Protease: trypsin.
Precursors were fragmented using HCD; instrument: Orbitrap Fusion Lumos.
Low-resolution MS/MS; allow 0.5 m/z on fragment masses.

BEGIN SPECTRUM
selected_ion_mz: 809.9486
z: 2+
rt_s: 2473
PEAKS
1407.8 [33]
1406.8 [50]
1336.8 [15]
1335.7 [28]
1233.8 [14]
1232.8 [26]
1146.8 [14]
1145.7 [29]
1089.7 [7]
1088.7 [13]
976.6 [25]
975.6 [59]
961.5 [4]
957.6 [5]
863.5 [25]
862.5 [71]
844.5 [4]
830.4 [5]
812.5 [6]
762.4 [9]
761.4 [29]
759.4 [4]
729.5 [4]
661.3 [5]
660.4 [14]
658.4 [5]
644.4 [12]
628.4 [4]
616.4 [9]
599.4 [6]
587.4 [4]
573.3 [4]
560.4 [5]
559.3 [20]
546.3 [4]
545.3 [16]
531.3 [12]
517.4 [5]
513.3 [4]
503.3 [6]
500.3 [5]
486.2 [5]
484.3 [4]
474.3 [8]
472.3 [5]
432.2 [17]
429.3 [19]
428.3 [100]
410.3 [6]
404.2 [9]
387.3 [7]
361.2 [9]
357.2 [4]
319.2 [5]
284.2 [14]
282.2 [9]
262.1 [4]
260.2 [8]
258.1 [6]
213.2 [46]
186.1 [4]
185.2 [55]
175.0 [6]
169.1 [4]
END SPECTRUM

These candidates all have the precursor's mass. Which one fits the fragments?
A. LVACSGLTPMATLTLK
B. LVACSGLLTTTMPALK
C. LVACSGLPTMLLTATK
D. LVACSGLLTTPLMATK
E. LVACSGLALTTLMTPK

B - LVACSGLLTTTMPALK.

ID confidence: very high
Labelled peaks: 185.2 -> a2 | 213.2 -> b2 | 260.2 -> y2 | 284.2 -> b3 | 387.3 -> b4 | 410.3 -> y4-H2O | 428.3 -> y4 | 429.3 -> y4 iso1 | 432.2 -> y8^2 | 474.3 -> b5 | 503.3 -> a6 | 513.3 -> b6-H2O | 531.3 -> b6 | 545.3 -> y10^2 | 559.3 -> y5 | 560.4 -> y5 iso1 | 573.3 -> y11^2 | 616.4 -> a7 | 644.4 -> b7 | 660.4 -> y6 | 661.3 -> y6 iso1 | 729.5 -> a8 | 761.4 -> y7 | 762.4 -> y7 iso1 | 830.4 -> a9 | 844.5 -> y8-H2O | 862.5 -> y8 | 863.5 -> y8 iso1 | 957.6 -> y9-H2O | 975.6 -> y9 | 976.6 -> y9 iso1 | 1088.7 -> y10 | 1089.7 -> y10 iso1 | 1145.7 -> y11 | 1146.8 -> y11 iso1 | 1232.8 -> y12 | 1233.8 -> y12 iso1 | 1335.7 -> y13 | 1336.8 -> y13 iso1 | 1406.8 -> y14 | 1407.8 -> y14 iso1